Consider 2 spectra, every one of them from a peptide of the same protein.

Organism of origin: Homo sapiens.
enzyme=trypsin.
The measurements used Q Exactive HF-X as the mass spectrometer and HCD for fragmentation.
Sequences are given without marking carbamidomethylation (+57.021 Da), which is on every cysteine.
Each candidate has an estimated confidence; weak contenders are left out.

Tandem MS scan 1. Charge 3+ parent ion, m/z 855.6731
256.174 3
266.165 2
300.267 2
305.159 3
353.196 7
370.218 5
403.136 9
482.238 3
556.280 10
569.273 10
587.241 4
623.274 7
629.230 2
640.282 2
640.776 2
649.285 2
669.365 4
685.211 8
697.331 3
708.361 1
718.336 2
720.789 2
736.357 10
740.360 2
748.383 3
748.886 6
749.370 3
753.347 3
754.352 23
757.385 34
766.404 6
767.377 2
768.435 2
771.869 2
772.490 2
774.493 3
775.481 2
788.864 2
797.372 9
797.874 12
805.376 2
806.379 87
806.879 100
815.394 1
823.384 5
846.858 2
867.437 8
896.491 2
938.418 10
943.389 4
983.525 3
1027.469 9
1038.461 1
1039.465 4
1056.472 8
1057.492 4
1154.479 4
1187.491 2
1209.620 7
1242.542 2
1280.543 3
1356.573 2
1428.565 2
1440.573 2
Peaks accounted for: 266.165 [y2] | 353.196 [y3] | 482.238 [y4] | 569.273 [y5] | 697.331 [y6] | 754.352 [y7] | 867.437 [y8] | 1027.469 [y9] | 1187.491 [y10] | 623.274 [b5] | 736.357 [b6] | 823.384 [b7] | 938.418 [b8] | 1039.465 [b9] | 1154.479 [b10] | 1428.565 [y13-H3PO4] | 805.376 [b7-H2O] | 1280.543 [b12-H3PO4] | 640.776 [b12-H3PO4²⁺] | 1440.573 [b13-H3PO4] | 720.789 [b13-H3PO4²⁺] | 708.361 [a6]
Candidates:
1) ER(+6)DSELSDTDS(ph)GCCLGQSESDK(+4) 0.98

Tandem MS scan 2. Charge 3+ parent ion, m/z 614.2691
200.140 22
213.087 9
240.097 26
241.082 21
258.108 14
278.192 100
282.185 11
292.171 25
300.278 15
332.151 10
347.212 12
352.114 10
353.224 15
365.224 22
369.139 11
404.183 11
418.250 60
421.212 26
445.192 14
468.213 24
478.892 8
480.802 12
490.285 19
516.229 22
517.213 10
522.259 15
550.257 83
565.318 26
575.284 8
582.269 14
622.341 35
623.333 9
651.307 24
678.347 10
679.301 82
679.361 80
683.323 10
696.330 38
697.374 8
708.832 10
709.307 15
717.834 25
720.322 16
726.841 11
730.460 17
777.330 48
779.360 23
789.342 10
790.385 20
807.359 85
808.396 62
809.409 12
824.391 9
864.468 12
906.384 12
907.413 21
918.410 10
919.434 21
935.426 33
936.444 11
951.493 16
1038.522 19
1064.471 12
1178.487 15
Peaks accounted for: 278.192 [y2] | 445.192 [y3] | 516.229 [y4] | 332.151 [y5²⁺] | 720.322 [y6] | 906.384 [y8] | 517.213 [y13³⁺] | 292.171 [b2] | 421.212 [b3] | 550.257 [b4] | 679.301 [b5] | 807.359 [b6] | 404.183 [b6²⁺] | 935.426 [b7] | 468.213 [b7²⁺] | 1064.471 [b8] | 347.212 [y3-H3PO4] | 418.250 [y4-H3PO4] | 565.318 [y5-H3PO4] | 622.341 [y6-H3PO4] | 679.361 [y7-H3PO4] | 789.342 [b6-H2O] | 522.259 [a4] | 651.307 [a5] | 779.360 [a6] | 240.097 [int EQ-H2O] | 258.108 [int EQ]
Candidates:
1) R(+6)EEEEQQEGGFAS(ph)PR(+6) 0.99

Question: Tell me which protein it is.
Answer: E3 ubiquitin-protein ligase UHRF1 (UHRF1, Q96T88).

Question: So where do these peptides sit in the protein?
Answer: ERDSELSDTDSGCCLGQSESDK (85-106), REEEEQQEGGFASPR (627-641).

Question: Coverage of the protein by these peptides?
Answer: The peptides include 37 of the 793 residues of the protein (5%).